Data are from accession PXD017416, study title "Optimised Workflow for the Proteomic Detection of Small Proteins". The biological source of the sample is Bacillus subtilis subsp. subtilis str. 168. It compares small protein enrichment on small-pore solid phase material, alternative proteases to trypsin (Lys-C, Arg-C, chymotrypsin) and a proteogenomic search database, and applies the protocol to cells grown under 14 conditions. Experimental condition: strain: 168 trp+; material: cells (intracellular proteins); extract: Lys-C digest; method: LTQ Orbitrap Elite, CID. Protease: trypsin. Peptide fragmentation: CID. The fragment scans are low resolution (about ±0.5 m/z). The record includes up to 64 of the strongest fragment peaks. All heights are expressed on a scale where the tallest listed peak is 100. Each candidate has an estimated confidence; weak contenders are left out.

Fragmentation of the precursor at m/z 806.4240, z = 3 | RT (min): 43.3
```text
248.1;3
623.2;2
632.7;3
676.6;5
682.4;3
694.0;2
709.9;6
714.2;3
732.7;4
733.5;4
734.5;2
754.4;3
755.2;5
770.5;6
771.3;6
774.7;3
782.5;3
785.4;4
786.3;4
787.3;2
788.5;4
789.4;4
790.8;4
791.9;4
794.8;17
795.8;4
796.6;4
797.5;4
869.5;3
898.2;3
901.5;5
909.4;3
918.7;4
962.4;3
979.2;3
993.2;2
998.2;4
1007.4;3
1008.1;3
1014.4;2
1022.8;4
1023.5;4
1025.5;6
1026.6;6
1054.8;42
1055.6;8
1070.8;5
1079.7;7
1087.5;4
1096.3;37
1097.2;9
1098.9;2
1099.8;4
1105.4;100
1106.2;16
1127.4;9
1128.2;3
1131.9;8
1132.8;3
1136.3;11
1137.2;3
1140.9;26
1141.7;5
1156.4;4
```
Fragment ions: y20++ = 1105.4 | y19++ = 1054.8 | y20-H2O++ = 1096.3 | y21++ = 1140.9 | b21++ = 1136.3 | b21-H2O++ = 1127.4 | b20++ = 1079.7 | b8 = 770.5 | y5 = 676.6 | y7 = 918.7 | b9 = 869.5 | y15++ = 898.2 | b7 = 623.2 | b14++ = 694.0
Proposed sequence: HATGGAQFVSAEETLNQFRLIK (99%)
Chemical formula: C107H169N31O33 | Error: +0.1 ppm | Protein's organism: Bacillus subtilis | Measured neutral mass: 2416.250 Da